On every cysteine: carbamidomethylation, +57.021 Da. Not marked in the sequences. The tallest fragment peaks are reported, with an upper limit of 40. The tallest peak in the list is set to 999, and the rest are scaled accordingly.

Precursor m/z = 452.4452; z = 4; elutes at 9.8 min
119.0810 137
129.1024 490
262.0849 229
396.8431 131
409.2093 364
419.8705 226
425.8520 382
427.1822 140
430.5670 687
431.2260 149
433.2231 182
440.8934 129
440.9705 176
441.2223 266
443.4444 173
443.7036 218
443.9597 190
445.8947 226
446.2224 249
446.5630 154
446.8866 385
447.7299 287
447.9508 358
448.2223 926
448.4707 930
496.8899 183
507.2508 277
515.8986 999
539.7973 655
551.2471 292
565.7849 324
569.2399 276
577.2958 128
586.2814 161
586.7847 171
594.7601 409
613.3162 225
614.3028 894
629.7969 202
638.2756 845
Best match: TCGGGVSSSSRHCDSPR
Match probability: 90%
Not ruled out: nothing close
Mods: only the fixed ones; Theoretical neutral mass: 1805.7533 Da; Intensity explained: 28%; Backbone bonds with an ion: 6 of 16; Measured neutral mass: 1805.752 Da; Residues whose order the peaks leave open: G4-V6, S9-R17
What each peak is: 262.0849 [b2]; 396.8431 [y10^3]; 425.8520 [y11^3]; 427.1822 [y16^4]; 496.8899 [y14^3]; 515.8986 [y15^3]; 551.2471 [y9^2]; 569.2399 [y16^3]; 594.7601 [y10^2]; 638.2756 [y11^2]

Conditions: Sample conditions: run type: standard. Spectra were acquired by HCD fragmentation. Source: synthetic peptides.